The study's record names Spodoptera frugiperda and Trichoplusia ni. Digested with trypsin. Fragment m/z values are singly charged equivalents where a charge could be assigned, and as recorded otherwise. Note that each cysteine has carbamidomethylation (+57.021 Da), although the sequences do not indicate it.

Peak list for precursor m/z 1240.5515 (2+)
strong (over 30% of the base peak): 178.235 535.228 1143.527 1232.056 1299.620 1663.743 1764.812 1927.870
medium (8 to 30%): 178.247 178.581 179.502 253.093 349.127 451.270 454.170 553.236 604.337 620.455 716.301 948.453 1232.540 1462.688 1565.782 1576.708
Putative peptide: HDNSVYTSNYGVYSSSDITSQR
Confidence: good
Monoisotopic mass: 2479.0888 Da; Explained intensity: 77%; Bonds covered: 10 of 21; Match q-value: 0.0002; Source protein: Protein lingerer-like (LOC113503108, A0A7E5WKS7); Protein positions: 312-333; Measured neutral mass: 2479.088 Da; Residues whose order the peaks leave open: H1-D2, N3-S4, G11-V12, Y13-D17, I18-R22
Labelled peaks:
m/z 1927.870: y17
m/z 1299.620: y12
m/z 1143.527: y10
m/z 1232.056: prec-NH3^2
m/z 1764.812: y16
m/z 535.228: b5-H2O
m/z 1663.743: y15
m/z 253.093: b2
m/z 553.236: b5
m/z 604.337: y5
m/z 454.170: b4
m/z 1576.708: y14
m/z 1462.688: y13
m/z 716.301: b6
m/z 349.127: b3-H2O